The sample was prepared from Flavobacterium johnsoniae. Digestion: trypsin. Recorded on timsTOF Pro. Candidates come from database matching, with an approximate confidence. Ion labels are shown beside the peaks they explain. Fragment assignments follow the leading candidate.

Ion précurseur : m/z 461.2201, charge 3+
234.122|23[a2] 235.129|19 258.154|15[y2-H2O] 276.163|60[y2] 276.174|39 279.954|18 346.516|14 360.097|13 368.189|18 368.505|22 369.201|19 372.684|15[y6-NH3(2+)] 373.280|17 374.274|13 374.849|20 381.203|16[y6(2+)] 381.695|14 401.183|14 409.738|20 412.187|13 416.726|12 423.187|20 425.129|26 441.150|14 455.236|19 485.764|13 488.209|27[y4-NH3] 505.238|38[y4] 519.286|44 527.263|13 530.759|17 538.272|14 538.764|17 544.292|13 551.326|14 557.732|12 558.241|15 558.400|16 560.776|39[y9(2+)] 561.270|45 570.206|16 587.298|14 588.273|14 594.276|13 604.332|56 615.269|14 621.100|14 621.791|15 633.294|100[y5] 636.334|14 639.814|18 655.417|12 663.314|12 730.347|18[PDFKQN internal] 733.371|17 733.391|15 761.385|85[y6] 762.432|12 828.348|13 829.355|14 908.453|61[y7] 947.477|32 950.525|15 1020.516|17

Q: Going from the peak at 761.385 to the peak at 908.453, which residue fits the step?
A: Spacing 147.068 -> phenylalanine (F), residue mass 147.068.

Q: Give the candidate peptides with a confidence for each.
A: {"NFPDFKQNDTR": "secure"}

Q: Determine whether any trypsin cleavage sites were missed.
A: Cleavage did not occur after K6; the total is 1.

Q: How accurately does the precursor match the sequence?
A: theoretical_mz=461.2214; error=-2.7 ppm.

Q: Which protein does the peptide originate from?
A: Uroporphyrinogen-III synthase (SAMN05444388_11178, A0A1M7EYF5), residues 193 to 203.